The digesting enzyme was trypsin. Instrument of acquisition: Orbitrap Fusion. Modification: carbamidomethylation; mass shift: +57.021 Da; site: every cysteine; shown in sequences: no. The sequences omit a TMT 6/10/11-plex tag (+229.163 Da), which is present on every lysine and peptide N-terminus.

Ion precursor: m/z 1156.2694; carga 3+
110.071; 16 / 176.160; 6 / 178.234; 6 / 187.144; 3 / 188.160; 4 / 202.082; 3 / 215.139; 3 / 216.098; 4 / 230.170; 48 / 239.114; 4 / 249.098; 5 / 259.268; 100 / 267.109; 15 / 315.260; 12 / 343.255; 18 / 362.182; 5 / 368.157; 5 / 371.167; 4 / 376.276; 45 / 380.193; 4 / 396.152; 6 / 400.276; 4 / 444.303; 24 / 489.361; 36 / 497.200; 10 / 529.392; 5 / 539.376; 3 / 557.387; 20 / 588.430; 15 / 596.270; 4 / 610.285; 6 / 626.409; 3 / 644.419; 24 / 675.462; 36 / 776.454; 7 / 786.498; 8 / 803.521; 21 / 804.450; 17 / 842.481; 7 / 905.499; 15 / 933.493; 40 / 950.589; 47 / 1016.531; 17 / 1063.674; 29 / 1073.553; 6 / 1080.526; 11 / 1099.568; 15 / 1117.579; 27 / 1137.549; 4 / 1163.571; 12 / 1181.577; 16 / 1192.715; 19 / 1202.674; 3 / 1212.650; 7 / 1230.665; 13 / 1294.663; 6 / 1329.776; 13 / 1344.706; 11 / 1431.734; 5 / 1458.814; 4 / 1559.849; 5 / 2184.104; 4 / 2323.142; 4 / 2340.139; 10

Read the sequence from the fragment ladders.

For the precursor at m/z 1156.2694 in charge state 3+, the neutral mass is 3465.786 Da.

y series, reading in from the C-terminus, initial value water plus a proton (19.018):
y1 376.276: +357.258 = K(+229.16)
y2 489.361: +113.085 = L/I
y3 588.430: +99.069 = V
y4 675.462: +87.032 = S
y5 803.521: +128.059 = Q
y6 950.589: +147.068 = F
y7 1063.674: +113.085 = L/I
y8 1192.715: +129.041 = E
y9 1329.776: +137.061 = H
y10 1458.814: +129.038 = E
From the last y ion to the intact peptide (MH+): 2007.98 = a gap that this step does not resolve

b series, N-terminal end first, starting from the mass of a proton (1.007):
b1 343.255: +342.248 = L/I with the terminal +229.16
b2 444.303: +101.048 = T
b3 557.387: +113.084 = L/I
b4 644.419: +87.032 = S
b5 804.450: +160.031 = C(+57.02)
b6 933.493: +129.043 = E
b7 1080.526: +147.033 = M(+15.99)
b8 1181.577: +101.051 = T
b9 1294.663: +113.086 = L/I

Between the cleavages of b 1294.663 and y 1458.814, by the precursor mass: 714.32 = a gap that this step does not resolve

These steps get as far as LTLSCEM[+15.9949]TL{714.32}EHELFQSVLK, leaving the gaps open. Each L may be isoleucine.

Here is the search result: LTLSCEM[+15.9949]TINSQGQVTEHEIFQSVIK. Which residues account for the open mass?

714.32 = NSQGQVT (calculated 714.330)
The whole peptide comes to 3465.789 Da, against 3465.786 measured.

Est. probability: 99%
Explained peaks: Imm-H (110.071); internal TL-28 (187.144); internal NS (202.082); internal TL (215.139); internal SQ (216.098); cleaved tag (230.170); internal EH-28 (239.114); internal EH-18 (249.098); internal EH (267.109); a1 (315.260); b1 (343.255); internal HEI-18 (362.182); internal TEH (368.157); y1 (376.276); internal HEI (380.193); internal EHE (396.152); b2 (444.303); y2 (489.361); internal TEHE (497.200); a3 (529.392); b3-18 (539.376); b3 (557.387); y3 (588.430); b4-18 (626.409); b4 (644.419); y4 (675.462); a5 (776.454); y5-17 (786.498); y5 (803.521); b5 (804.450); a6 (905.499); b6 (933.493); y6 (950.589); b7-64 (1016.531); y7 (1063.674); b7 (1080.526); b8-64 (1117.579); b8-18 (1163.571); b8 (1181.577); y8 (1192.715); b9-64 (1230.665); b9 (1294.663); y9 (1329.776); b10-64 (1344.706); b11-64 (1431.734); y10 (1458.814); b19-64 (2340.139)